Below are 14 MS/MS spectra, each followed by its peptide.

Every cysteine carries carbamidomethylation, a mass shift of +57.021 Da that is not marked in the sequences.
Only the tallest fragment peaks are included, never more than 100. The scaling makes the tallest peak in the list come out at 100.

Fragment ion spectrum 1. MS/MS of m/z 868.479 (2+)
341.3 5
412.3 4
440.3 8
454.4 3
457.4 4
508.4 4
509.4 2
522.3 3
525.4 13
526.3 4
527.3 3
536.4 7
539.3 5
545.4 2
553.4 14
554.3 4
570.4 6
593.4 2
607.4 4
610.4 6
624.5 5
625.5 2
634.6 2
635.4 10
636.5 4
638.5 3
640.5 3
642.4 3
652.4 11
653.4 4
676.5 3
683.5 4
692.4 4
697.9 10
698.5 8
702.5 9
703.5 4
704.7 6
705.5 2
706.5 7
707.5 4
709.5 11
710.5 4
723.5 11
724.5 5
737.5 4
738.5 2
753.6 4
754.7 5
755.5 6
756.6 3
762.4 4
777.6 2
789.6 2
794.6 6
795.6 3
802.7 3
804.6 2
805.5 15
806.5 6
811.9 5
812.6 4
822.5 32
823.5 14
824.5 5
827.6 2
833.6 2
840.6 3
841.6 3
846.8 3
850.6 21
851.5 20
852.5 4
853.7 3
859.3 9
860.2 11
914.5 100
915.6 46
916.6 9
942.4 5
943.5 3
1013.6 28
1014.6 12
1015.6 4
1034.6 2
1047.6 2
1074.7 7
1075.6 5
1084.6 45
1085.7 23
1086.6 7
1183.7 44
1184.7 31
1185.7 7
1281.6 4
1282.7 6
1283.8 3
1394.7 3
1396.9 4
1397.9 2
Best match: LPENVVAVPDLLEATR (prob. 0.99)
Mods: none
Assignments:
- 454.4: b4
- 525.4: a5
- 536.4: b5-NH3
- 553.4: b5
- 554.3: b5 iso1
- 624.5: a6
- 635.4: b6-NH3
- 636.5: b6-NH3 iso1
- 652.4: b6
- 653.4: b6 iso1
- 702.5: y6
- 703.5: y6 iso1
- 706.5: b7-NH3
- 707.5: b7-NH3 iso1
- 723.5: b7
- 724.5: b7 iso1
- 794.6: a8
- 804.6: b8-H2O
- 805.5: b8-NH3
- 806.5: b8-NH3 iso1
- 822.5: b8
- 823.5: b8 iso1
- 859.3: precursor-H2O²⁺
- 914.5: y8
- 915.6: y8 iso1
- 1013.6: y9
- 1014.6: y9 iso1
- 1034.6: b10
- 1084.6: y10
- 1085.7: y10 iso1
- 1183.7: y11
- 1184.7: y11 iso1
- 1282.7: y12
- 1283.8: y12 iso1
- 1396.9: y13
- 1397.9: y13 iso1

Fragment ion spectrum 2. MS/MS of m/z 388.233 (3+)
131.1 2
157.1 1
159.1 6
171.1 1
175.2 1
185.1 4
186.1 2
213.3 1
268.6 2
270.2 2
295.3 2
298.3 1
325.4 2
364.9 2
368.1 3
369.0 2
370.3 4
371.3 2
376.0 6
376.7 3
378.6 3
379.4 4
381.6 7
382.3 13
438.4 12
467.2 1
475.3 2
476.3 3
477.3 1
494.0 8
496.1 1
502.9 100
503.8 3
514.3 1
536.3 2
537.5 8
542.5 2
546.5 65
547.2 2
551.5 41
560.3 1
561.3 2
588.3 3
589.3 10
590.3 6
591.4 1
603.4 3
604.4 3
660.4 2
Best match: ASELLLFNKK (prob. 0.99)
Mods: none
Assignments:
- 131.1: a2
- 159.1: b2
- 325.4: y5²⁺
- 438.4: y7²⁺
- 494.0: y8-H2O²⁺
- 502.9: y8²⁺
- 536.3: y4
- 537.5: y9-H2O²⁺
- 546.5: y9²⁺

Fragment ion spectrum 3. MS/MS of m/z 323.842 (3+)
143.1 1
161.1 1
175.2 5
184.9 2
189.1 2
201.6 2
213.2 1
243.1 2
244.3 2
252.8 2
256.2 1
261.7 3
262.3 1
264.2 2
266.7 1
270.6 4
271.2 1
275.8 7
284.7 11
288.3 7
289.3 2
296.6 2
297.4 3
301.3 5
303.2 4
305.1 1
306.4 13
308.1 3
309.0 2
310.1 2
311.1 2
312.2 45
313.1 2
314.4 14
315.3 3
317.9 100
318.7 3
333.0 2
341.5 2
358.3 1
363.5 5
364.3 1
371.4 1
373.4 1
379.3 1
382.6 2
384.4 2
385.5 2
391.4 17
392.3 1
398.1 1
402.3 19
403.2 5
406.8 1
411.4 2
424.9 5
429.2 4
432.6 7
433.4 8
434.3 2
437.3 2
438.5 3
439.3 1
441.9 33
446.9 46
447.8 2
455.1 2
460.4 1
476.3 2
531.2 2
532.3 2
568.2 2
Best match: STHIENIR (prob. 0.99)
Mods: none
Assignments:
- 175.2: y1
- 284.7: b5²⁺
- 288.3: y2
- 308.1: b3-H2O
- 317.9: precursor-H2O³⁺
- 391.4: y6²⁺
- 402.3: y3
- 403.2: y3 iso1
- 441.9: y7²⁺
- 531.2: y4

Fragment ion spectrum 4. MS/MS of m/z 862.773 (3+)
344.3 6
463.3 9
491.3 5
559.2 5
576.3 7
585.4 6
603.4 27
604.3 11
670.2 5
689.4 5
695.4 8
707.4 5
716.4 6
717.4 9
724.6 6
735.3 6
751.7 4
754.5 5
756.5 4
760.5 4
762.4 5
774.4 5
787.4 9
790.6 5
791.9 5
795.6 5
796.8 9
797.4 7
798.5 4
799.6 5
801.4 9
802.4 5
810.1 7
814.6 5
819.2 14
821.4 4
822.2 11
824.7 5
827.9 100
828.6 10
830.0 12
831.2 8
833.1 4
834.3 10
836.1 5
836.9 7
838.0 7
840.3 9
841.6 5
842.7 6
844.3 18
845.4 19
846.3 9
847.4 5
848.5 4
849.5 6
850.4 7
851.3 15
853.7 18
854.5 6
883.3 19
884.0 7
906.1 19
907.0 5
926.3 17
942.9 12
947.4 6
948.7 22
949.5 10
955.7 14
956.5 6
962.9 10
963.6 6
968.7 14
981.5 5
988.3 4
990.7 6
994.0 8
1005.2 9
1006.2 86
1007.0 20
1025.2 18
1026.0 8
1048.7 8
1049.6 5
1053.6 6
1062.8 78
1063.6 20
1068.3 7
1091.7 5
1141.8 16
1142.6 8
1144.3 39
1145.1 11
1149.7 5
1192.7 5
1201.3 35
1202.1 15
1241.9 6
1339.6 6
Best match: NANYITVNVETEKAIGDEYTTLK (prob. 0.99)
Mods: none
Assignments:
- 463.3: b4
- 559.2: b5-NH3
- 576.3: b5
- 754.5: y6
- 774.4: b14²⁺
- 799.6: y14²⁺
- 801.4: y21³⁺
- 906.1: y16²⁺
- 926.3: y8
- 955.7: y17²⁺
- 981.5: b18²⁺
- 1006.2: y18²⁺
- 1062.8: y19²⁺
- 1144.3: y20²⁺
- 1201.3: y21²⁺

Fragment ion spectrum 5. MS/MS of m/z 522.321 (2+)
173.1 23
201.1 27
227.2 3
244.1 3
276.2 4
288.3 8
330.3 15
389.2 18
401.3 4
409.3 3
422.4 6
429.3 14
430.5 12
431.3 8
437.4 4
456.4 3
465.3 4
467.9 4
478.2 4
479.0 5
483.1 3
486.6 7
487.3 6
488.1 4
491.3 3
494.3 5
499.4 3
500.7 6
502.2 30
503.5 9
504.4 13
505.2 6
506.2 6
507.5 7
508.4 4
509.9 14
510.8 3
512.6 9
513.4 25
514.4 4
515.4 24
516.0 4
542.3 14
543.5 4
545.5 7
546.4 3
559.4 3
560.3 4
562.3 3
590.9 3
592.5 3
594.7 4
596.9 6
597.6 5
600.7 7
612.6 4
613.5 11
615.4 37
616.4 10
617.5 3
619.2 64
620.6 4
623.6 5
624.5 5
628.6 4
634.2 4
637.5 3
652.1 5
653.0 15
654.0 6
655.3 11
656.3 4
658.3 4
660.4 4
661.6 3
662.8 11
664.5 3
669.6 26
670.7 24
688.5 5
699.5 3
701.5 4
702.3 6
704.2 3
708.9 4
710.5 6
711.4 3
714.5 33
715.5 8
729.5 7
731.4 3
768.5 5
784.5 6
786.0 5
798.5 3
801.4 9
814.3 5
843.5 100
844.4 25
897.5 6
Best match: SLEVLLLEK (prob. 0.99)
Mods: none
Assignments:
- 173.1: a2
- 201.1: b2
- 276.2: y2
- 330.3: b3
- 389.2: y3
- 429.3: b4
- 502.2: y4
- 513.4: precursor-H2O²⁺
- 542.3: b5
- 543.5: b5 iso1
- 615.4: y5
- 616.4: y5 iso1
- 637.5: b6-H2O
- 655.3: b6
- 656.3: b6 iso1
- 714.5: y6
- 715.5: y6 iso1
- 768.5: b7
- 843.5: y7
- 844.4: y7 iso1
- 897.5: b8

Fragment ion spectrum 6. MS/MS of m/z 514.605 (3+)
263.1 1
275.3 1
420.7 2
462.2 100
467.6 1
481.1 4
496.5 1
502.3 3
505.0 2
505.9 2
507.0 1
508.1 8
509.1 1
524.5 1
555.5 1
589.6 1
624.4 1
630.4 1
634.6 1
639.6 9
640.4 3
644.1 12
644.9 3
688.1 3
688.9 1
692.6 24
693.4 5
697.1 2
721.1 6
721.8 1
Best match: TGPPCIALKDVDGAK (prob. 0.90)
Mods: only the fixed ones
Assignments:
- 462.2: y13³⁺
- 481.1: y14³⁺
- 644.1: y12²⁺
- 692.6: y13²⁺
- 721.1: y14²⁺

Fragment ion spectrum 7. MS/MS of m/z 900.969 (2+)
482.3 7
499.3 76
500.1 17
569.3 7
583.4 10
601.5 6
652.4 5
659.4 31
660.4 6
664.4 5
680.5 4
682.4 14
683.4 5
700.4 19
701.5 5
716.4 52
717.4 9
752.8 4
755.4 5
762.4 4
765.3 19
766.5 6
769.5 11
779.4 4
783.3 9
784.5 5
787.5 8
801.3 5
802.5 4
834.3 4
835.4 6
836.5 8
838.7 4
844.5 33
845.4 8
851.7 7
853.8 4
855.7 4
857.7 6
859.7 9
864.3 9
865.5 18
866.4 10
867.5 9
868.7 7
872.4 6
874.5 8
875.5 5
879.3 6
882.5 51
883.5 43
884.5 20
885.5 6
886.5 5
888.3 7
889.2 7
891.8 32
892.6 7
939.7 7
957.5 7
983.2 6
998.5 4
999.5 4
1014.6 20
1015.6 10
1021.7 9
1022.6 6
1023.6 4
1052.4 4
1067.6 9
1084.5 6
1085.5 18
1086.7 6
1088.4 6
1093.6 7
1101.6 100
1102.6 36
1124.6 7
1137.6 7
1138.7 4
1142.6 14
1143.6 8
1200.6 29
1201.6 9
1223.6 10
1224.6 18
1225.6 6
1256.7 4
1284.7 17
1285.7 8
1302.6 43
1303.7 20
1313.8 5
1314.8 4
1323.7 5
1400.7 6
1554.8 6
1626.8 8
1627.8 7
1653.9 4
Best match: LTDASLVSLGQGCPNIR (prob. 0.99)
Mods: only the fixed ones
Assignments:
- 482.3: y4-NH3
- 499.3: y4
- 500.1: y4 iso1
- 583.4: b6-H2O
- 659.4: y5
- 660.4: y5 iso1
- 682.4: b7-H2O
- 683.4: b7-H2O iso1
- 700.4: b7
- 701.5: b7 iso1
- 716.4: y6
- 717.4: y6 iso1
- 769.5: b8-H2O
- 787.5: b8
- 844.5: y7
- 845.4: y7 iso1
- 882.5: b9-H2O
- 891.8: precursor-H2O²⁺
- 957.5: b10
- 1014.6: y9
- 1015.6: y9 iso1
- 1067.6: b11-H2O
- 1084.5: y10-NH3
- 1085.5: b11
- 1086.7: b11 iso1
- 1101.6: y10
- 1102.6: y10 iso1
- 1124.6: b12-H2O
- 1142.6: b12
- 1143.6: b12 iso1
- 1200.6: y11
- 1201.6: y11 iso1
- 1284.7: b13-H2O
- 1302.6: b13
- 1303.7: b13 iso1
- 1313.8: y12
- 1314.8: y12 iso1
- 1400.7: y13
- 1626.8: b16
- 1627.8: b16 iso1

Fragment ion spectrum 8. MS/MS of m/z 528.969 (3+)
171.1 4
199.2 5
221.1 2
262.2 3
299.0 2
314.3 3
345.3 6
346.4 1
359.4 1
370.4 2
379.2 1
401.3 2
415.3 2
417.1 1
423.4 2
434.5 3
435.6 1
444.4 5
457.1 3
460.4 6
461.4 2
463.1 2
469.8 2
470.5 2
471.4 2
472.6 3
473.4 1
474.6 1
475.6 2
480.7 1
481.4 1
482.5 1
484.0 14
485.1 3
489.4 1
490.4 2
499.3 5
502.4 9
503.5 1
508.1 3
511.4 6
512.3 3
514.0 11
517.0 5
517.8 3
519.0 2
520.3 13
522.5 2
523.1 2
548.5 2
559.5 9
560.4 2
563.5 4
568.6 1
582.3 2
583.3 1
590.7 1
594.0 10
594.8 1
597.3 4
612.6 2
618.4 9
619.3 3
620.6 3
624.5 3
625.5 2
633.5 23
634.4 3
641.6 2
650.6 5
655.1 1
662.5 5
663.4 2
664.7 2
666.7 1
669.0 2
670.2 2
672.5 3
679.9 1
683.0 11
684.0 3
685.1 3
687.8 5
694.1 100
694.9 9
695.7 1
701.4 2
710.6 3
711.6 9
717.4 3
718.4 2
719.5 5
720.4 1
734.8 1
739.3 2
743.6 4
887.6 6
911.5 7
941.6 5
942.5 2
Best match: VVSLEIDKGIADVAR (prob. 0.99)
Mods: none
Assignments:
- 199.2: b2
- 345.3: y3
- 460.4: y4
- 461.4: y4 iso1
- 520.3: y10-H2O²⁺
- 594.0: y11²⁺
- 650.6: y12²⁺
- 694.1: y13²⁺
- 701.4: y7
- 743.6: y14²⁺
- 941.6: b9
- 942.5: b9 iso1

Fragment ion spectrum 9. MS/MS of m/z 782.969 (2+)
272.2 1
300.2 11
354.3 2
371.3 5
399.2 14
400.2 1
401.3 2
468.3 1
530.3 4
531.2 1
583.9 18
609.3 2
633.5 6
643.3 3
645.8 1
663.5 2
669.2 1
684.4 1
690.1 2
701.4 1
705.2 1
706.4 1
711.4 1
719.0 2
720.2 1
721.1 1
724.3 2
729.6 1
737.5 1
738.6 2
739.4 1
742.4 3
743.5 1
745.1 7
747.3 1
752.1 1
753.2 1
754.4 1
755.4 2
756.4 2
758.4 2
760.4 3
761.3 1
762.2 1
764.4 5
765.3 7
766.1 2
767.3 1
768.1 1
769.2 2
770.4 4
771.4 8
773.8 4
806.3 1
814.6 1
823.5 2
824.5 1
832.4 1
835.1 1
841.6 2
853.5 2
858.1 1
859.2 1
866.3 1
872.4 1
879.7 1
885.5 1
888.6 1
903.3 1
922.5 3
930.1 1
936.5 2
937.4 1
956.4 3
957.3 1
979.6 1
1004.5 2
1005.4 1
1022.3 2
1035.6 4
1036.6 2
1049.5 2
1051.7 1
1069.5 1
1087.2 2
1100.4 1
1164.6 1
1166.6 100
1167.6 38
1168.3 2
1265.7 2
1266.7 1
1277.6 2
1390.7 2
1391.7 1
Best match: GELVPLDVVLELLR (prob. 0.99)
Mods: none
Assignments:
- 300.2: b3
- 371.3: a4
- 399.2: b4
- 400.2: b4 iso1
- 530.3: y4
- 531.2: y4 iso1
- 583.9: y10²⁺
- 633.5: y11²⁺
- 643.3: y5
- 690.1: y12²⁺
- 742.4: y6
- 743.5: y6 iso1
- 773.8: precursor-H2O²⁺
- 922.5: b9
- 956.4: y8
- 957.3: y8 iso1
- 1035.6: b10
- 1036.6: b10 iso1
- 1166.6: y10
- 1167.6: y10 iso1
- 1265.7: y11
- 1266.7: y11 iso1

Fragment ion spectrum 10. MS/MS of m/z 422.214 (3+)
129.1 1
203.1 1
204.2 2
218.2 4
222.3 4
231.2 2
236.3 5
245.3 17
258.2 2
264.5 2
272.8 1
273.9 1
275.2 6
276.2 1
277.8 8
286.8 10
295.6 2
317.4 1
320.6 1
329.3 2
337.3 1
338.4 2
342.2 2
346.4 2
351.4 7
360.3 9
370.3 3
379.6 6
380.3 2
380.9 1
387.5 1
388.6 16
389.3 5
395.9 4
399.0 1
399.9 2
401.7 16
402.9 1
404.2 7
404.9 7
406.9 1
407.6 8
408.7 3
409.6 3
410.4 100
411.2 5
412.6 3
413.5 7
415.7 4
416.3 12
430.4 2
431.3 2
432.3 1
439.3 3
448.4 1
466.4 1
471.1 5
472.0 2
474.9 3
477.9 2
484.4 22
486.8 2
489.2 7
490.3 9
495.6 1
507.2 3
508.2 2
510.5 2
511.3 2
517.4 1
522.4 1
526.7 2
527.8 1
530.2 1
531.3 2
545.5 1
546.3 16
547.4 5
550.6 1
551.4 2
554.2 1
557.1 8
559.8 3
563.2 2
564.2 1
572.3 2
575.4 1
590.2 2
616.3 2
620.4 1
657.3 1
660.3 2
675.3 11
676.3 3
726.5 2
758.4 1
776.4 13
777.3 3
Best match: HHITTEDNLGK (prob. 0.99)
Mods: none
Species: Magallana gigas
Assignments:
- 204.2: y2
- 245.3: b4²⁺
- 275.2: b2
- 286.8: b5-H2O²⁺
- 295.6: b5²⁺
- 360.3: b6²⁺
- 388.6: y7²⁺
- 416.3: precursor-H2O³⁺
- 431.3: y4
- 439.3: y8²⁺
- 474.9: b8²⁺
- 489.2: b4
- 531.3: b9²⁺
- 546.3: y5
- 547.4: y5 iso1
- 559.8: b10²⁺
- 572.3: b5-H2O
- 675.3: y6
- 676.3: y6 iso1
- 776.4: y7
- 777.3: y7 iso1

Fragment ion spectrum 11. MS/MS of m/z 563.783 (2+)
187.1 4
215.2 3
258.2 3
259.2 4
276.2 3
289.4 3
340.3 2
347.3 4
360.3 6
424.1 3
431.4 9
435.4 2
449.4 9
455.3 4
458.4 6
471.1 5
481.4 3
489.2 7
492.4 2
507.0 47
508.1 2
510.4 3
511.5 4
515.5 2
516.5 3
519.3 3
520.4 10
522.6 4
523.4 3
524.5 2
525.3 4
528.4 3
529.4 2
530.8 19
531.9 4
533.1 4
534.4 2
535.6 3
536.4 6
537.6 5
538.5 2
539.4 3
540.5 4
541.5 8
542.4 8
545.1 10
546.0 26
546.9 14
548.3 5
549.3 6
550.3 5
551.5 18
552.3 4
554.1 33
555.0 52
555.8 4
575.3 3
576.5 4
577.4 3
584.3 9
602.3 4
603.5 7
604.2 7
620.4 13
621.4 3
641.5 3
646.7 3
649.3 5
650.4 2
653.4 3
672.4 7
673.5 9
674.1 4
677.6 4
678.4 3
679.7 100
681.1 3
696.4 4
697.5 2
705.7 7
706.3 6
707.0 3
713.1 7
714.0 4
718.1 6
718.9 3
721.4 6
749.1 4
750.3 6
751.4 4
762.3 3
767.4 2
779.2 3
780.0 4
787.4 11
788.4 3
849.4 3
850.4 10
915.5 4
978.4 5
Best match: NPQDLQAANR (prob. 0.99)
Mods: none
Assignments:
- 340.3: b3
- 360.3: y3
- 431.4: y4
- 449.4: y8-H2O²⁺
- 455.3: b4
- 507.0: y9²⁺
- 542.4: y5-NH3
- 551.5: b5-NH3
- 552.3: b5-NH3 iso1
- 555.0: precursor-H2O²⁺
- 672.4: y6
- 696.4: b6
- 697.5: b6 iso1
- 750.3: b7-NH3
- 767.4: b7
- 787.4: y7
- 788.4: y7 iso1
- 915.5: y8

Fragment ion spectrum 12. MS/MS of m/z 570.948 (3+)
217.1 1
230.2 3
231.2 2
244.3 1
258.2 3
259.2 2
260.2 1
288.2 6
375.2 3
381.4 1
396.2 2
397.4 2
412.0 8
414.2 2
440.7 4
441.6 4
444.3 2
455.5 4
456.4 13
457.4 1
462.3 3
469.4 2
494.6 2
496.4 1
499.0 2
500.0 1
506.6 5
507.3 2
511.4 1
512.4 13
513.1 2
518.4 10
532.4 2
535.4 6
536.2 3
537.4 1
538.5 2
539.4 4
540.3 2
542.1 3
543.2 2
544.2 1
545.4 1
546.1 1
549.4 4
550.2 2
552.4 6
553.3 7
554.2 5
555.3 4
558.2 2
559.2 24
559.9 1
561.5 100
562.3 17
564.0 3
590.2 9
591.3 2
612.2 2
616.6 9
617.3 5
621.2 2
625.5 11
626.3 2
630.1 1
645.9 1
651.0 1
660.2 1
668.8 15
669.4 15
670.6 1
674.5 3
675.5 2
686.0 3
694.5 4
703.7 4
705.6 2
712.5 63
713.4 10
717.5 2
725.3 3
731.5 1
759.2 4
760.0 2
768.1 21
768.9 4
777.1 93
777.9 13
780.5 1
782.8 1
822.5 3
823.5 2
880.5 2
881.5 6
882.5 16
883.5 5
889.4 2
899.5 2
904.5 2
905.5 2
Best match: SAESSQPSDPISQIHK (prob. 0.99)
Mods: none
Assignments:
- 288.2: b3
- 375.2: b4
- 462.3: b5
- 518.4: y14³⁺
- 561.5: y10²⁺
- 590.2: b6
- 591.3: b6 iso1
- 612.2: y5
- 616.6: y11-H2O²⁺
- 625.5: y11²⁺
- 668.8: y12²⁺
- 712.5: y13²⁺
- 725.3: y6
- 768.1: y14-H2O²⁺
- 777.1: y14²⁺
- 822.5: y7
- 823.5: y7 iso1

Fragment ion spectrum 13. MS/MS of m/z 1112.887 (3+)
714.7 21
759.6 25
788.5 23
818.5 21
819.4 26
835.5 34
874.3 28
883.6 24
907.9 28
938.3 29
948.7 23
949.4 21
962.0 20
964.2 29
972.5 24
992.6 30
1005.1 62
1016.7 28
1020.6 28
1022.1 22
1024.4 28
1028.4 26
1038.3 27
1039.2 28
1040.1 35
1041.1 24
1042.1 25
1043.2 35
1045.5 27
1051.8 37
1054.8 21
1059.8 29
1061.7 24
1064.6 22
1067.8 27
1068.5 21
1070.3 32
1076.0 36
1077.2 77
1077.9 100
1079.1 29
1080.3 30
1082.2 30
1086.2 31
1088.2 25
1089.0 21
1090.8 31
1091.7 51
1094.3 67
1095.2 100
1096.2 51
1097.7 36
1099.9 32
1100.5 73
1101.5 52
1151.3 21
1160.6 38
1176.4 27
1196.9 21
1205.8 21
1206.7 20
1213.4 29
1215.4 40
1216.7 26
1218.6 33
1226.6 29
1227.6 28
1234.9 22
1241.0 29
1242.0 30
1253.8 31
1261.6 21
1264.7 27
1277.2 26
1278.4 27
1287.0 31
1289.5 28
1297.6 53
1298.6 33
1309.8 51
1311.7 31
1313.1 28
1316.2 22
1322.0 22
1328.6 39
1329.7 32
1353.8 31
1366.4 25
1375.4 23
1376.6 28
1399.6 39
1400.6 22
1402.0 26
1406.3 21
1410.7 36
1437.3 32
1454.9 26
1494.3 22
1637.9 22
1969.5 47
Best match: IASDFADHSEAALAGDKNLLANPINAYLYMK (prob. 0.99)
Mods: none
Assignments:
- 788.5: y6
- 819.4: y14²⁺
- 883.6: y15²⁺
- 907.9: b18²⁺
- 964.2: b19²⁺
- 1005.1: y18²⁺
- 1020.6: b20²⁺ or b29³⁺
- 1051.8: y29³⁺
- 1061.7: y19²⁺
- 1088.2: y20-H2O²⁺
- 1215.4: b12
- 1218.6: b24²⁺
- 1226.6: y10
- 1227.6: y10 iso1
- 1297.6: y11
- 1298.6: y11 iso1
- 1328.6: b13
- 1329.7: b13 iso1
- 1399.6: b14
- 1400.6: b14 iso1
- 1410.7: y12
- 1637.9: y14

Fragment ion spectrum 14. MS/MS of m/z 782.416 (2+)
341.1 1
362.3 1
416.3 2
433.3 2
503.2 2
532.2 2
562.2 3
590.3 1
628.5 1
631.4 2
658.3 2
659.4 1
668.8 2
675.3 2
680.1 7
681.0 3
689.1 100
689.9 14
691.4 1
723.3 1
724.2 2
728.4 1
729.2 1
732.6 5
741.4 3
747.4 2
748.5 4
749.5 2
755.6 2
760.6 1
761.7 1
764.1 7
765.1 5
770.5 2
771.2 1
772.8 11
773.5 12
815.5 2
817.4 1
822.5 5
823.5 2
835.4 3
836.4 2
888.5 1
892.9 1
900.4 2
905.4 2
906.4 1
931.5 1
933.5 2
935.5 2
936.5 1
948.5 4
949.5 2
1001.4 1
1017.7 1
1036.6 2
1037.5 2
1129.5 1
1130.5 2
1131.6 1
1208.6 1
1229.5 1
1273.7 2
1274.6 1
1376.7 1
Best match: LRDFVWNTLQSGK (prob. 0.90)
Mods: none
Assignments:
- 747.4: y7
- 773.5: precursor-H2O²⁺

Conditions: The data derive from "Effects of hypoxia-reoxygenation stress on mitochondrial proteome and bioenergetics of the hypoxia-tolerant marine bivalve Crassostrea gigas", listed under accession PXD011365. Origin (species): Magallana gigas. Protein digestion was performed with trypsin. Fragments were measured at unit resolution, so match them within 0.5 m/z.